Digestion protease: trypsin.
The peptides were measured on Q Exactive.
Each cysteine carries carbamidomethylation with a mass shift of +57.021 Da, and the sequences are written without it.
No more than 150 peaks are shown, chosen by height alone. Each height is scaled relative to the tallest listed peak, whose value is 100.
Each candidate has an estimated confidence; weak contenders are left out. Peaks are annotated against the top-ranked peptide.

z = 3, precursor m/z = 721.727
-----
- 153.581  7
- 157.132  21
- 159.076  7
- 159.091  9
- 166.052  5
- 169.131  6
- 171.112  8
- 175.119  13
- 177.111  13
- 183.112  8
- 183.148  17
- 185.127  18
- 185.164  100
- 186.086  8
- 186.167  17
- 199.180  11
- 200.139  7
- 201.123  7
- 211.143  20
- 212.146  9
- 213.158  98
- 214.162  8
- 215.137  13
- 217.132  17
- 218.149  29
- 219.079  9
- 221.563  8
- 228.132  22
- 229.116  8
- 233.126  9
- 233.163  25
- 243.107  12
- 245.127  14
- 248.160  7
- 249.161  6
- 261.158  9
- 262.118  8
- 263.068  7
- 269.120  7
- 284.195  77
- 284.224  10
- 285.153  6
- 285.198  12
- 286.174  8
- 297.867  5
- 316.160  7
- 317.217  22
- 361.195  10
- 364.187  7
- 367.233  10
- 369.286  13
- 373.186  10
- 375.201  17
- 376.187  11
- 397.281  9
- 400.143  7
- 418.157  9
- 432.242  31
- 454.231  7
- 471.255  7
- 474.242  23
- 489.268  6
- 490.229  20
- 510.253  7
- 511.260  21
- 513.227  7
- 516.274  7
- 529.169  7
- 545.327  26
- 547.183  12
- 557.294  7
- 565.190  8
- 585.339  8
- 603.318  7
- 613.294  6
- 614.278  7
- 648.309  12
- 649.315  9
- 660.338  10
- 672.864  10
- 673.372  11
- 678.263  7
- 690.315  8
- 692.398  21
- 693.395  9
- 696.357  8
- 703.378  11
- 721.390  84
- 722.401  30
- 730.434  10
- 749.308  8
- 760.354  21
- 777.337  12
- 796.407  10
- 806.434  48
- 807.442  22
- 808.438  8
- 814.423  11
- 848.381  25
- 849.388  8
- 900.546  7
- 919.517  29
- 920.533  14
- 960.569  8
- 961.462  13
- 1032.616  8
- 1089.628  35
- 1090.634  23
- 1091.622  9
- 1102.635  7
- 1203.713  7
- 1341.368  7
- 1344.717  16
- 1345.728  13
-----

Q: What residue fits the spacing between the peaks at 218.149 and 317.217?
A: Spacing 99.068 -> valine (V), residue mass 99.068.

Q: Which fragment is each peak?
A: y2 at 218.149, y3 at 317.217, y4 at 432.242, y5 at 545.327, y6 at 692.398, y7 at 806.434, y8 at 919.517, y9 at 1032.616, y10 at 1089.628, b2 at 213.158, b3 at 284.195, b4 at 397.281, b9 at 814.423, b10 at 961.462, y2-H2O at 200.139, y2-NH3 at 201.123, b9-H2O at 796.407, a2 at 185.164, a4 at 369.286, int AIT at 286.174, int LNF at 375.201, int FLD at 376.187, int NFLD at 490.229, a2 13C at 186.167, b2 13C at 214.162, b3 13C at 285.198, y6 13C at 693.395, y7 13C at 807.442, y7 13C2 at 808.438, y10 13C at 1090.634

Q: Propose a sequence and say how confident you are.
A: VIAITGGSDM(+15.99)IGILNFLDVAK, high

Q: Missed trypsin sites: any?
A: No site was missed.

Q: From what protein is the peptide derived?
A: Signal transduction response regulator, receiver domain (NITMOv2_0172, A0A0K2G7M4), residues 76 to 96.

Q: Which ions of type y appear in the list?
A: y2, y3, y4, y5, y6, y7, y8, y9 and y10.

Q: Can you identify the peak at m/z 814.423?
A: m/z 814.423 is assigned as b9, that is, the first 9 residues (VIAITGGSD), charge 1+.